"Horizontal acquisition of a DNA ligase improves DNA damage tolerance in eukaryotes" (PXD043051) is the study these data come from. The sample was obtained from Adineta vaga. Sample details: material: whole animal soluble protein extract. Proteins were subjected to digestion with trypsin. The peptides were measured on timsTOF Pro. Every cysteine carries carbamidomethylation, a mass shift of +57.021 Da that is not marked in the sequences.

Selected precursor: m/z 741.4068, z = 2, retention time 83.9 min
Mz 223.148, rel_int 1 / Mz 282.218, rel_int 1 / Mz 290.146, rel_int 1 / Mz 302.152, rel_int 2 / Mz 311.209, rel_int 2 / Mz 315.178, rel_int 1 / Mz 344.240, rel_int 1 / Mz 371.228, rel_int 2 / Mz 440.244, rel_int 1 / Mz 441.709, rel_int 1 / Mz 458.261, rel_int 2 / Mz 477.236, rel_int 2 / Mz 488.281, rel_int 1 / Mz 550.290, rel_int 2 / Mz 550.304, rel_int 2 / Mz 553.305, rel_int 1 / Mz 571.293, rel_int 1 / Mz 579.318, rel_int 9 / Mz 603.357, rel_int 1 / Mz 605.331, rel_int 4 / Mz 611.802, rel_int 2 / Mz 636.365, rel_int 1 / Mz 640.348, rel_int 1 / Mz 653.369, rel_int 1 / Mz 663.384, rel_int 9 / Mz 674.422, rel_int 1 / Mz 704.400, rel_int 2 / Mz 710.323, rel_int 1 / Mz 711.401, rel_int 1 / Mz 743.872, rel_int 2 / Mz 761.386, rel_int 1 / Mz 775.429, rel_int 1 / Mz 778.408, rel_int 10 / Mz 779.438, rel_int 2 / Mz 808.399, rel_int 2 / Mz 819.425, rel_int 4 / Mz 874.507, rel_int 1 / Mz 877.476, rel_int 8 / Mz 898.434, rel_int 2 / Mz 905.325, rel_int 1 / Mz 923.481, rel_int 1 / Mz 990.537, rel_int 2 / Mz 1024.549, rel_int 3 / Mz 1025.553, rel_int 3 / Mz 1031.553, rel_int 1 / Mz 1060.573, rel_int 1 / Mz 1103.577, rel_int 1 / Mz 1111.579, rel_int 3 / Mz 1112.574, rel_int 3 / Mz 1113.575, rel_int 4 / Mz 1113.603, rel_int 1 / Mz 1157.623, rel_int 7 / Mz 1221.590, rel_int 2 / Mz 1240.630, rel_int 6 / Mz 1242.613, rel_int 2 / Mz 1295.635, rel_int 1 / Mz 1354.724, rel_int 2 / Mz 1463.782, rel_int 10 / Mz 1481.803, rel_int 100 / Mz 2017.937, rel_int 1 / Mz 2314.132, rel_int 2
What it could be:
* KLESFVDLFLDR (near certain, 99%)
Precursor error: +4.4 ppm | Explained intensity: 69% | Cleavages seen: 8 of 11 | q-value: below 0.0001 | Neutral mass: 1480.799 Da | Stretches of unproven order: K1-L2, F9-L10, D11-R12
Fragment ions: 290.146 = y2; 371.228 = b3; 440.244 = b4-H2O; 458.261 = b4; 477.236 = int. LESF; 550.304 = y4; 605.331 = b5; 611.802 = y10-H2O++; 663.384 = y5; 704.400 = b6; 761.386 = y6-NH3; 778.408 = y6; 819.425 = b7; 877.476 = y7; 1024.549 = y8; 1025.553 = y8 isotope; 1111.579 = y9; 1112.574 = y9 isotope; 1113.575 = y9 2nd isotope; 1240.630 = y10; 1481.803 = precursor